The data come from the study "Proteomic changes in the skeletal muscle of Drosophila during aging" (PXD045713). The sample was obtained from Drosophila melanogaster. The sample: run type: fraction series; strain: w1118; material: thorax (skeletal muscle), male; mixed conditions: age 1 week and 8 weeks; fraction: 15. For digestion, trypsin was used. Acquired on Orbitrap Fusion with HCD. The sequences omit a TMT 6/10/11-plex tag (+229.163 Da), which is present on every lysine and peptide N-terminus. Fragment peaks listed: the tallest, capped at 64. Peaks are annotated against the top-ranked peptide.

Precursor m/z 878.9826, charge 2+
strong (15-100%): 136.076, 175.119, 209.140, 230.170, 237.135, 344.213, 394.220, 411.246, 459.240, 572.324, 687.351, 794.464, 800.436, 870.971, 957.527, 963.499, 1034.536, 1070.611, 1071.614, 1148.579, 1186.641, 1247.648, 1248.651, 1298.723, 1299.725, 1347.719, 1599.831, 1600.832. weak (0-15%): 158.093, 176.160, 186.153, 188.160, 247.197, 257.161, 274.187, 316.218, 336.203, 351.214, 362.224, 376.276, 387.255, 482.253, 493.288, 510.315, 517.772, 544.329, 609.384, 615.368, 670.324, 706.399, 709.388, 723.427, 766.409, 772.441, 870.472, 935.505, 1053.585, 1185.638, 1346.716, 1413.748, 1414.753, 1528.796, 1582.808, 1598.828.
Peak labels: [(175.119, "y1 +R"), (274.187, "y2 +V"), (411.246, "y3 +H"), (510.315, "y4 +V"), (609.384, "y5 +V"), (723.427, "y6 +N"), (794.464, "y7 +A"), (957.527, "y8 +Y"), (1070.611, "y9 +L"), (1185.638, "y10 +D"), (1298.723, "y11 +L"), (1413.748, "y12 +D"), (344.213, "b1 +N"), (459.240, "b2 +D"), (572.324, "b3 +L"), (687.351, "b4 +D"), (800.436, "b5 +L"), (963.499, "b6 +Y"), (1034.536, "b7 +A"), (1148.579, "b8 +N"), (1247.648, "b9 +V"), (1346.716, "b10 +V"), (158.093, "y1-NH3"), (257.161, "y2-NH3"), (394.220, "y3-NH3"), (493.288, "y4-NH3"), (706.399, "y6-NH3"), (1053.585, "y9-NH3"), (670.324, "b4-NH3"), (316.218, "a1"), (544.329, "a3"), (772.441, "a5"), (935.505, "a6"), (870.472, "p-NH3^2"), (209.140, "int VH-CO"), (237.135, "int VH"), (336.203, "int VVH"), (136.076, "Y immonium"), (230.170, "intact tag"), (870.971, "p-NH3^2 isotope"), (1071.614, "y9 isotope"), (1186.641, "y10 isotope"), (1248.651, "b9 isotope"), (1299.725, "y11 isotope"), (1347.719, "b10 isotope"), (1414.753, "y12 isotope")]
Match: NDLDLYANVVHVR (confidence 99%)
Elemental formula: C75[13C]4H126N21[15N]O23
Monoisotopic mass: 1755.9471 Da
Bond coverage: 12 of 12
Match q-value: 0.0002
Protein: Isocitric dehydrogenase subunit beta (Idh3b, Q9VD58)
Protein positions: 123-135
Neutral mass: 1755.951 Da